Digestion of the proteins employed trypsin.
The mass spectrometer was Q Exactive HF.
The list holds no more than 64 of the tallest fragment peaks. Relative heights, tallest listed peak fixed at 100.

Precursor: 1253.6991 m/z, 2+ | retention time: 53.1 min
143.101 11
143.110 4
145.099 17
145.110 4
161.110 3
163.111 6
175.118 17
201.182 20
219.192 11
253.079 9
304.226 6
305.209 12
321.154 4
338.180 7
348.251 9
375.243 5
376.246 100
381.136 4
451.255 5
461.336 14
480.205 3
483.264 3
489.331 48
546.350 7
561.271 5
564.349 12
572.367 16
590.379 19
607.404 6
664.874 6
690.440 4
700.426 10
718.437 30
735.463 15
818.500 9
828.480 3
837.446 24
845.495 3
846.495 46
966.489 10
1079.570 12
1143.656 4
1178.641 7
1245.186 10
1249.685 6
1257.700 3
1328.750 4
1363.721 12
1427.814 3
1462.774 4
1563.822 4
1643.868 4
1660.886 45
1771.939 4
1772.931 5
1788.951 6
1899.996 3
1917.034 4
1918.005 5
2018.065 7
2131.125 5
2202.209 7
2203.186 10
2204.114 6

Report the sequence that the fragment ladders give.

Converting the precursor at m/z 1253.6991 (2+) to neutral mass gives 2505.384 Da.

Reading the y ions from the C-terminus, with water plus a proton (19.018) as the start:
y1 175.118: +156.100 = R
y2 338.180: +163.062 = Y
y4 564.349: +226.169 = a gap consistent with L/I + L/I
y? 837.446: +273.097 = maybe C(+57.02) + L/I, or S + W; order not shown
y? 966.489: +129.043 = E
y? 1079.570: +113.081 = L/I
y? 1178.641: +99.071 = V
y? 1249.685: +71.044 = A
y? 1363.721: +114.036 = N
y? 1462.774: +99.053 = V
y? 1563.822: +101.048 = T
y? 1660.886: +97.064 = P
y? 1788.951: +128.065 = Q
y? 2018.065: +229.114 = maybe Q + T; order not shown
Between the last y ion and the whole peptide (MH+): 488.33 = maybe A + L/I, after taking off the terminal +304.21; order not shown

Starting from a proton (1.007), the b series reads from the N-terminus:
b1 376.246: +375.239 = A with the terminal +304.21
b2 489.331: +113.085 = L/I
b3 590.379: +101.048 = T
b4 718.437: +128.058 = Q
b5 846.495: +128.058 = Q
b? 1143.656: +297.161 = an open gap
b? 1257.700: +114.044 = N
b? 1328.750: +71.050 = A
b? 1427.814: +99.064 = V

That gives (+304.21)-ALTQQPTVNAVLE[gap 273.097][gap 226.169]YR; these steps do not settle the rest. Any L could be I.

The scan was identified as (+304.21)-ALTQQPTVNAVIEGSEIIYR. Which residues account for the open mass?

The gap of 273.097 is GSE, calculated 273.096.
The gap of 226.169 is II, calculated 226.168.
The peptide's calculated mass is 2505.375 Da.

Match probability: 99%
Fragment annotation: y1 at 175.12, y2-NH3 at 321.15, y2 at 338.18, a1 at 348.25, b1 at 376.25, a2 at 461.34, b2 at 489.33, y4 at 564.35, b3-H2O at 572.37, b3 at 590.38, a4 at 690.44, b4-H2O at 700.43, b4 at 718.44, a5 at 818.50, b5-H2O at 828.48, y7 at 837.45, b5 at 846.50, y8 at 966.49, y9 at 1079.57, b8 at 1143.66, y10 at 1178.64, parent-NH3(2+) at 1245.19, y11 at 1249.69, b9 at 1257.70, b10 at 1328.75, y12 at 1363.72, b11 at 1427.81, y13 at 1462.77, y14 at 1563.82, y15-NH3 at 1643.87, y15 at 1660.89, y16-NH3 at 1771.94, y16-NH3 iso1 at 1772.93, y16 at 1788.95, y17-NH3 at 1900.00, y17 at 1917.03, y18 at 2018.07, y19 at 2131.13